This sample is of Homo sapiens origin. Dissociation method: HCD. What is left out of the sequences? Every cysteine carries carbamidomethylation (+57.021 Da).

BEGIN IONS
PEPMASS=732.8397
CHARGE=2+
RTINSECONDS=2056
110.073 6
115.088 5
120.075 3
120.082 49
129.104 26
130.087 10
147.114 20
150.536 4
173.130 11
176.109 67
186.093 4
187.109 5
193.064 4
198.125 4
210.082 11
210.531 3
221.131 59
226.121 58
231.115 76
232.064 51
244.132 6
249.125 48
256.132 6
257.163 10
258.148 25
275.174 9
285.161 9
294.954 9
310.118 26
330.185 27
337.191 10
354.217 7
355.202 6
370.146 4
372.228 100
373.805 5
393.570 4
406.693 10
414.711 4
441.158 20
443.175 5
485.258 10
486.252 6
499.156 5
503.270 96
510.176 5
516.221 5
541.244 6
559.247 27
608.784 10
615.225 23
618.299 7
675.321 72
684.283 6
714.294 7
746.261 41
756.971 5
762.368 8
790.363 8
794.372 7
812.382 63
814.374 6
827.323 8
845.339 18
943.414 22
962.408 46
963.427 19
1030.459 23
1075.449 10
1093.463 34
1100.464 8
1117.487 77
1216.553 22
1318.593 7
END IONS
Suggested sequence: FTVSSMHGDMPQK (99%)
Modified residues: none
Molecular formula: C62H97N17O20S2
Precursor error: +7.6 ppm
Matched intensity: 75%
Protein: Eukaryotic initiation factor 4A-III (EIF4A3, P38919)
Position in protein: 302-314
Residues the ladder does not order: F1-T2
Ion assignments: 110.073 [imm(H)]; 120.082 [imm(F)]; 129.104 [y1-H2O]; 130.087 [y1-NH3]; 147.114 [y1]; 187.109 [internal VS]; 198.125 [internal PQ-CO]; 221.131 [a2]; 226.121 [internal PQ]; 231.115 [b2-H2O]; 249.125 [b2]; 257.163 [y2-H2O]; 258.148 [y2-NH3]; 275.174 [y2]; 310.118 [internal HGD]; 330.185 [b3-H2O]; 354.217 [y3-H2O]; 355.202 [y3-NH3]; 372.228 [y3]; 406.693 [y7++]; 441.158 [internal MHGD]; 443.175 [internal SSMH]; 485.258 [y4-H2O]; 503.270 [y4]; 559.247 [y10++]; 608.784 [y11++]; 618.299 [y5]; 675.321 [y6]; 762.368 [a7]; 790.363 [b7]; 794.372 [y7-H2O]; 812.382 [y7]; 943.414 [y8]; 962.408 [b9]; 1030.459 [y9]; 1075.449 [b10-H2O]; 1093.463 [b10]; 1100.464 [y10-NH3]; 1117.487 [y10]; 1216.553 [y11]